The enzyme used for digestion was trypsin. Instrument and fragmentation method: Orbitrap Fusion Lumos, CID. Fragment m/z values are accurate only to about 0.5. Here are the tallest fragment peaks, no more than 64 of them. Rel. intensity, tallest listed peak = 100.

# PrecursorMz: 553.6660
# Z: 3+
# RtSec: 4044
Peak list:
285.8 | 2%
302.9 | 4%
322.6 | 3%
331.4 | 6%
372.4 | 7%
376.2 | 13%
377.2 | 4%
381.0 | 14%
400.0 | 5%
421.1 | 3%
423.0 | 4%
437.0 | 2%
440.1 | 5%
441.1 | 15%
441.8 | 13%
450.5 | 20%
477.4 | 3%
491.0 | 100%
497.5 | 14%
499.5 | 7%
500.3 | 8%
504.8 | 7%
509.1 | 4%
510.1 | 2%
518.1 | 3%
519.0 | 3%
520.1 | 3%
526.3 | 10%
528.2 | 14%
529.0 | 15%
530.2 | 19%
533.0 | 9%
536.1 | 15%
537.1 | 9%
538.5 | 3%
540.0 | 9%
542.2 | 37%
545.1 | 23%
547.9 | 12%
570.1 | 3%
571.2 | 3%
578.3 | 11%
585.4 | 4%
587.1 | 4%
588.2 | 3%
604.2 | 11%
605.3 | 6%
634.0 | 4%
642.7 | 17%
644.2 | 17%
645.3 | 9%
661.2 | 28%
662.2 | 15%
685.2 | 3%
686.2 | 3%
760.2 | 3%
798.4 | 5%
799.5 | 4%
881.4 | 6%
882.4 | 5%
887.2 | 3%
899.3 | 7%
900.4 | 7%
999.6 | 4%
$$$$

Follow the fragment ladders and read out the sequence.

The 3+ precursor ion, m/z 553.6660, has neutral mass 1657.976 Da.

Starting from water plus a proton (19.018), the y series reads from the C-terminus:
y1 376.2: +357.2 = K(+229.16)
y3 604.2: +228.0 = maybe D + L/I, or E + V, or M + P, or N + N; order not shown
y4 661.2: +57.0 = G
y5 760.2: +99.0 = V
What is left from the last y ion to MH+: 898.8 = a stretch of undetermined residues

b ladder from the N-terminus, baseline proton = 1.007:
b ion 570.1: +569.1 = a stretch of undetermined residues
b ion 685.2: +115.1 = D
b ion 798.4: +113.2 = L/I
b ion 899.3: +100.9 = T

Together the steps give {569.1}DLTVG{228.0}K(+229.16), with each open stretch written as its mass. Read L as L or I.

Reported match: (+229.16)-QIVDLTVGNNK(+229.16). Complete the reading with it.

569.1: (+229.16)-QIV, 569.374 by calculation
228.0: NN, 228.086 by calculation
The whole peptide comes to 1657.977 Da, against 1657.976 measured.

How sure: near certain, 99%
Annotated peaks: y1 = 376.2, y3 = 604.2, y4 = 661.2, y5 = 760.2, y5^2 = 381.0, y8^2 = 545.1, b3 = 570.1, b4 = 685.2, b5 = 798.4, b6 = 899.3, b6^2 = 450.5, b8^2 = 528.2, y4-NH3 = 644.2, b6-H2O^2 = 441.1, b7-H2O^2 = 491.0, a3 = 542.2, parent-H2O^3 = 547.9, y1 iso1 = 377.2, y3 iso1 = 605.3, y4-NH3 iso1 = 645.3, y4 iso1 = 662.2